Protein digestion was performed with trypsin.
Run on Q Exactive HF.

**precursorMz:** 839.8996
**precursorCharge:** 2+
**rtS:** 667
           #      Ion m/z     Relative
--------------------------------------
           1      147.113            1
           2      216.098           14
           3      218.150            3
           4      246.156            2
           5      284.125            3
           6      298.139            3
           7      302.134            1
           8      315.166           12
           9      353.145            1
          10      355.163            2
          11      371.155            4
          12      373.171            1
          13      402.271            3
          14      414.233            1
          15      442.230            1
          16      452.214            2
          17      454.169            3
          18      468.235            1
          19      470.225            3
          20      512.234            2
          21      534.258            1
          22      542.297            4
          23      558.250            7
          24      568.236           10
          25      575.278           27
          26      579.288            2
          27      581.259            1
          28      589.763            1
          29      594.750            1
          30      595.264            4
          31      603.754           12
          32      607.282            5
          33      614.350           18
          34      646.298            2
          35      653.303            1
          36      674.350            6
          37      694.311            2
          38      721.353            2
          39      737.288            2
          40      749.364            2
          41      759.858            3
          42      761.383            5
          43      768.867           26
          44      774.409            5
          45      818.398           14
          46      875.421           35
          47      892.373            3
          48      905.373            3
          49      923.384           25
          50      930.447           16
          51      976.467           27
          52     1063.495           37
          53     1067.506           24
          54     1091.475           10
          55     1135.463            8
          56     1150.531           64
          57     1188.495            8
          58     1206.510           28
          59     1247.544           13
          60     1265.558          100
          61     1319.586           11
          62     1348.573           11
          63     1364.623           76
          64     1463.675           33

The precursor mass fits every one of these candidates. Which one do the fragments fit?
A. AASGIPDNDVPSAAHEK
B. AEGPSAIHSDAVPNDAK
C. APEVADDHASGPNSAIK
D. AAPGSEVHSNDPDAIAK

It's D: AAPGSEVHSNDPDAIAK. Count the b and y ions that match: 4 for A, 3 for B, 3 for C and 9 for D.

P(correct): 99%
Peak assignments:
- 147.11: y(1)
- 218.15: y(2)
- 284.13: int(PDA)
- 371.16: int(PGSE)
- 373.17: int(GSEV)
- 402.27: y(4)
- 454.17: int(HSND)
- 470.23: int(PGSEV)
- 534.26: y(10)^2+
- 575.28: y(11)-NH3^2+
- 607.28: int(PGSEVH)
- 614.35: y(6)
- 759.86: y(15)-H2O^2+
- 768.87: y(15)^2+
- 930.45: y(9)
- 1067.51: y(10)
- 1348.57: b(14)